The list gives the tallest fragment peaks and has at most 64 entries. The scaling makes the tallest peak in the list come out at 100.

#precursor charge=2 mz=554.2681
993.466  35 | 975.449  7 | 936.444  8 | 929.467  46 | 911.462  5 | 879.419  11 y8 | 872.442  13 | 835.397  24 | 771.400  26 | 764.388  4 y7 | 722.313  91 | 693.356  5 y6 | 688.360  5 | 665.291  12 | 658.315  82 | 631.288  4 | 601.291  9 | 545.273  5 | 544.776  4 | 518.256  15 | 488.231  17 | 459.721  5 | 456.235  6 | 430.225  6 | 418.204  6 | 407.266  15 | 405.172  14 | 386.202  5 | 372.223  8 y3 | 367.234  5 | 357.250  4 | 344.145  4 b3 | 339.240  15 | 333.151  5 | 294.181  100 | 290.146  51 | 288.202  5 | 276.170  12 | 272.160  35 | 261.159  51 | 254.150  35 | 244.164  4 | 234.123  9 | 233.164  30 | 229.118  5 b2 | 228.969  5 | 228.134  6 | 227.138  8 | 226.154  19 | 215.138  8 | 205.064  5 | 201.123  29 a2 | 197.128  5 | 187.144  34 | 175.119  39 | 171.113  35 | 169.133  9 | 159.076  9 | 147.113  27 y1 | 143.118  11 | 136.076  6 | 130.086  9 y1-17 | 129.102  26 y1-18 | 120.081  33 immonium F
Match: DIDAFSSPQK (more likely than not)

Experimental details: Sample details: organism: Metallosphaera javensis; material: whole cells; treatment: none (host monoculture). Digestion protease: trypsin. The mass spectrometer used was Orbitrap Exploris 480, with HCD as the fragmentation method.